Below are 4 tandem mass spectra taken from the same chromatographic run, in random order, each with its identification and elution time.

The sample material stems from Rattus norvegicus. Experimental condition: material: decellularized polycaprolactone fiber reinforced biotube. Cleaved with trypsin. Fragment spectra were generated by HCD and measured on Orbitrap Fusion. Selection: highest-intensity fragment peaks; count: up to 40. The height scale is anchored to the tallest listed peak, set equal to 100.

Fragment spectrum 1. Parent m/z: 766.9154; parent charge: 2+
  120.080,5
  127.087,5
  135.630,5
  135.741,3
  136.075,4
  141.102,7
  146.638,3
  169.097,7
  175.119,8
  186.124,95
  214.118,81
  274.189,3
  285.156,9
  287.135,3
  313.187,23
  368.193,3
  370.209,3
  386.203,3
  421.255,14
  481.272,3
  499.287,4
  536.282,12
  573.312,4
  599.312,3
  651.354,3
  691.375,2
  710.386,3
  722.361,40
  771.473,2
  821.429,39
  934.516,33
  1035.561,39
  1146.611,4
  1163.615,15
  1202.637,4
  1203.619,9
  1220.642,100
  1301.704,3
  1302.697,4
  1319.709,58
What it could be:
1) NVVGQTLVWDFVR (confidence 0.99)
What each peak is: 1220.64 = y10 | 186.12 = a2 | 214.12 = b2 | 1319.71 = y11 | 722.36 = y5 | 1035.56 = y8 | 821.43 = y6 | 934.52 = y7 | 313.19 = b3 | 1163.62 = y9 | 421.26 = y3 | 536.28 = y4 | 1203.62 = y10-NH3 | 285.16 = VGQ internal | 175.12 = y1 | 120.08 = immonium F | 1202.64 = y10-H2O | 573.31 = y9-H2O^2+ | 1302.70 = y11-H2O iso1 | 651.35 = y11-H2O^2+ | 274.19 = y2 | 386.20 = VGQT internal | 287.14 = GQT internal | 370.21 = b4 | 1301.70 = y11-H2O | 599.31 = b6
Elution time: 85.2 minutes

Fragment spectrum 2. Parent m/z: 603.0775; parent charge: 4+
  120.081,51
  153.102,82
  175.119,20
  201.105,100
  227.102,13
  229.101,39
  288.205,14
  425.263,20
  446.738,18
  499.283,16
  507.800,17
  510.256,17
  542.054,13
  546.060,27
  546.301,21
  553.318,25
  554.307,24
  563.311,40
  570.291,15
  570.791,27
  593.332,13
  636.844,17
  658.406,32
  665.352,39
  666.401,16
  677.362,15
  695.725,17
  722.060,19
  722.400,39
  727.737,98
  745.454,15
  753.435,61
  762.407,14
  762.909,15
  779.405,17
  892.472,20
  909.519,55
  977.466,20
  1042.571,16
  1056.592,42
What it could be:
1) PMPPRPPLPNQQFGVSLQHLR (confidence 0.99)
What each peak is: 201.11 = a2 | 727.74 = y19^3+ | 753.44 = y6 | 909.52 = y8 | 120.08 = immonium F | 1056.59 = y9 | 229.10 = b2 | 658.41 = PPRPPL internal | 553.32 = y4 | 546.30 = y14^3+ | 425.26 = y3 | 175.12 = y1 | 779.41 = b14^2+ | 1042.57 = y18^2+ | 666.40 = y5 | 762.91 = y13^2+ iso1 | 677.36 = b12^2+ | 288.21 = y2 | 762.41 = y13^2+
Elution time: 66.9 minutes

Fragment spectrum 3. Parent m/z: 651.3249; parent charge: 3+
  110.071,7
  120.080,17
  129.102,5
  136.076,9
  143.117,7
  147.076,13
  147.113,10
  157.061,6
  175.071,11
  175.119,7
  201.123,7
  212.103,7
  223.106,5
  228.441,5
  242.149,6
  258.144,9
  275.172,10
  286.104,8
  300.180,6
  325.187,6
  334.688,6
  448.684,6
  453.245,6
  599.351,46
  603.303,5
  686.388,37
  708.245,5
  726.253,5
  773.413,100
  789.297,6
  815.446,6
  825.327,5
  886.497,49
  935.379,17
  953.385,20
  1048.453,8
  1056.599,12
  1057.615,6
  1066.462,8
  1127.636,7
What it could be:
1) SSEN(deam)GYSVAGILSSPNIQK (confidence 0.90)
What each peak is: 773.41 = y7 | 886.50 = y8 | 599.35 = y5 | 686.39 = y6 | 953.39 = b10 | 935.38 = b10-H2O | 147.08 = a2 | 1056.60 = y10 | 175.07 = b2 | 275.17 = y2 | 147.11 = y1 | 258.14 = y2-NH3 | 136.08 = immonium Y | 286.10 = b3-H2O | 1048.45 = b11-H2O | 1066.46 = b11 | 201.12 = LS internal | 212.10 = PN internal | 1127.64 = y11 | 453.25 = PNIQ internal | 157.06 = b2-H2O | 325.19 = PNI internal | 242.15 = IQ internal | 334.69 = y6-H2O^2+ | 300.18 = y5^2+ | 708.25 = b7-H2O | 129.10 = y1-H2O | 825.33 = b8 | 726.25 = b7
Elution time: 67.9 minutes

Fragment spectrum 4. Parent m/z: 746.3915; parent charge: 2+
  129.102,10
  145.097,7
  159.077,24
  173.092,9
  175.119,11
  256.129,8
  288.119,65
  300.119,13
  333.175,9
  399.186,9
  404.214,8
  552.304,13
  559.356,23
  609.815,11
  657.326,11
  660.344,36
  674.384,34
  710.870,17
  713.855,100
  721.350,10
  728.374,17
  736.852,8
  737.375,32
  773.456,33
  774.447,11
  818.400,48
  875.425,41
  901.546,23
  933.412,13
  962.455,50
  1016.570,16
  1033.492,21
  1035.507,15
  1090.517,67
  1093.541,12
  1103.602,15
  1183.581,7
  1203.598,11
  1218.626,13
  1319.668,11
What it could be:
1) ATTDSDKVDLSIAR (confidence 0.90)
What each peak is: 818.40 = b8 | 660.34 = y12^2+ | 674.38 = y6 | 773.46 = y7 | 737.38 = prec-H2O^2+ | 559.36 = y5 | 901.55 = y8 | 710.87 = y13^2+ | 1016.57 = y9 | 1103.60 = y10 | 552.30 = y10^2+ | 933.41 = b9 | 1218.63 = y11 | 175.12 = y1 | 609.82 = y11^2+ | 1319.67 = y12 | 173.09 = b2 | 256.13 = b3-H2O | 145.10 = a2
Elution time: 27.2 minutes